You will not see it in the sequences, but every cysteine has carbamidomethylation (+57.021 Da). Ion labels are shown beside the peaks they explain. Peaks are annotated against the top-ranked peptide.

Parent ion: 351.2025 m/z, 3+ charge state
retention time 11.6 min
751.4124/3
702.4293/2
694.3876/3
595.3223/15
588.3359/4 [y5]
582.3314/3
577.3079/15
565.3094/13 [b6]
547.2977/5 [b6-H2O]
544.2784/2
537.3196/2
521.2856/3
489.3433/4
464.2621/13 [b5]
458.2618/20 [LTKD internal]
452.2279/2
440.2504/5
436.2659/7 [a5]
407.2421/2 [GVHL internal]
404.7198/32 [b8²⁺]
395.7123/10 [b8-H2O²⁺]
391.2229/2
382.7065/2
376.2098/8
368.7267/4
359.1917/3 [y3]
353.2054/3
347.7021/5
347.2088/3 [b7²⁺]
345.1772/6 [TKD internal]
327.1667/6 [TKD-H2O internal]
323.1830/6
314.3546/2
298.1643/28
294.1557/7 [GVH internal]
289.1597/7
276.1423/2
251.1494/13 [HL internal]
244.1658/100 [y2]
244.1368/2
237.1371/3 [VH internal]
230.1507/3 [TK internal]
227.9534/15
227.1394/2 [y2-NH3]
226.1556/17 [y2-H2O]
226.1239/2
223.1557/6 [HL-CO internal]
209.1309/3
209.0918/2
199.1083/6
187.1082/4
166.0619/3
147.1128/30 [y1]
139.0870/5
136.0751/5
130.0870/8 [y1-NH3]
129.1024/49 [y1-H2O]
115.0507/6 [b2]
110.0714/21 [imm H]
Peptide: GGVHLTKDPK (99%)
Calculated monoisotopic mass: 1050.5822 Da
Mass error: +3.3 ppm
Backbone bonds with an ion: 6 of 9
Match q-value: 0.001
Stretches of unproven order: V3-L5

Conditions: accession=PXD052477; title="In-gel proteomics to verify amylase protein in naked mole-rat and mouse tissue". The study covers Mus musculus and Heterocephalus glaber. Experimental condition: extract: in-gel tryptic digest. The proteins had been digested by trypsin. Acquisition details: instrument Orbitrap Exploris 480, fragmentation HCD.